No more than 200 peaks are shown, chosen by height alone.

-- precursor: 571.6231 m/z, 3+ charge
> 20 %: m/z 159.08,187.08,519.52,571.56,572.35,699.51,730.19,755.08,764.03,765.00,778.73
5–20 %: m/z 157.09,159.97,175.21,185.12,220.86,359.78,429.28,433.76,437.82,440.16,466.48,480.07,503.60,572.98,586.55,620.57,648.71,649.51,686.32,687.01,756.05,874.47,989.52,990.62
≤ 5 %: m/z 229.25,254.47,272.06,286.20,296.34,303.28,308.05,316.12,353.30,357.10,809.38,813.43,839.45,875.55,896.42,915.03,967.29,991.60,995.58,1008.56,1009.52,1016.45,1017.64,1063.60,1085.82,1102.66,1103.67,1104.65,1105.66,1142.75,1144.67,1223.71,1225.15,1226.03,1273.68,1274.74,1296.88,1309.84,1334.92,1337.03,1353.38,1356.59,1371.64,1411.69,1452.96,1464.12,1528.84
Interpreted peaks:
- 157.09: y1-H2O+
- 159.08: a2+
- 175.21: y1+
- 187.08: b2+
- 220.86: y3++
- 303.28: y2+
- 316.12: b3+
- 359.78: y5++
- 437.82: y7++
- 440.16: y3+
- 620.57: y10++
- 648.71: y11++
- 699.51: y12++
- 755.08: y13-H2O++
- 764.03: y13++
- 813.43: y14++
- 839.45: b8+
- 874.47: y7+
- 875.55: y7+ iso1
- 896.42: b9+
- 989.52: y8+
- 990.62: y8+ iso1
- 995.58: b10+
- 1102.66: y9+
- 1103.67: y9+ iso1
Ranking:
  SVETGHLDGVFMHKR | high
Elemental formula: C74H117N23O22S | Error: +0.6 ppm | Matched intensity: 45% | Bonds covered: 13 of 14 | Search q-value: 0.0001 | Neutral mass: 1711.847 Da | Residues the ladder does not order: F11-M12

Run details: Organism: Mus musculus. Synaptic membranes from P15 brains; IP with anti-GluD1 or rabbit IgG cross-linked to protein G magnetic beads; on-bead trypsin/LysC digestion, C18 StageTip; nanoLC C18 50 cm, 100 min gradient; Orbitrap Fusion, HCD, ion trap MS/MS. Sample details: strain: Swiss; material: brain synaptic membrane fraction; time: postnatal day 15; extract: immunoprecipitation, on-bead tryptic digest. Digestion was done with trypsin. The instrument in this experiment was Orbitrap Fusion Lumos; ions were fragmented by HCD. Low-resolution MS/MS; allow 0.5 m/z on fragment masses.